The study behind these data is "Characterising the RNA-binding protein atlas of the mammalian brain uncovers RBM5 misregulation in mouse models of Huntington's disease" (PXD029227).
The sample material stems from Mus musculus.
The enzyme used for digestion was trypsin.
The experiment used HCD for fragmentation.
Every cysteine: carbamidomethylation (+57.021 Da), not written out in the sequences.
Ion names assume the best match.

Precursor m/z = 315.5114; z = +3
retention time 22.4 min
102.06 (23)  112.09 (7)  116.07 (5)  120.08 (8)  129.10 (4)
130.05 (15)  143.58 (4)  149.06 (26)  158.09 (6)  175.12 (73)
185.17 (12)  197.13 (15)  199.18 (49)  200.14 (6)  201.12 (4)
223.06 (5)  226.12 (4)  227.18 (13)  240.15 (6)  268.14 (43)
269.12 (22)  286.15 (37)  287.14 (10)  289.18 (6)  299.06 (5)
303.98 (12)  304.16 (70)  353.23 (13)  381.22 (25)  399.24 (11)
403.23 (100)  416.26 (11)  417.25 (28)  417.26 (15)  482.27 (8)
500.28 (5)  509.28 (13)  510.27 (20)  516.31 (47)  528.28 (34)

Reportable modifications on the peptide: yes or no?
None.

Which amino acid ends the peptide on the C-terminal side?
The residue is arginine (R).

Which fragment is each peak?
  102.06 a1
  112.09 immonium R-17
  143.58 b2^2+
  158.09 y1-17
  175.12 y1
  268.14 b2-18
  269.12 b2-17
  286.15 b2
  287.14 y2-17
  304.16 y2
  381.22 b3-18
  399.24 b3
  417.25 y3
  500.28 a4
  510.27 b4-18
  528.28 b4

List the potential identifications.
ERLEIER
Probability: 0.95
Other possibilities: none

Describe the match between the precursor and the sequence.
The calculated m/z equals 315.5102; accordingly, the error equals +3.9 ppm.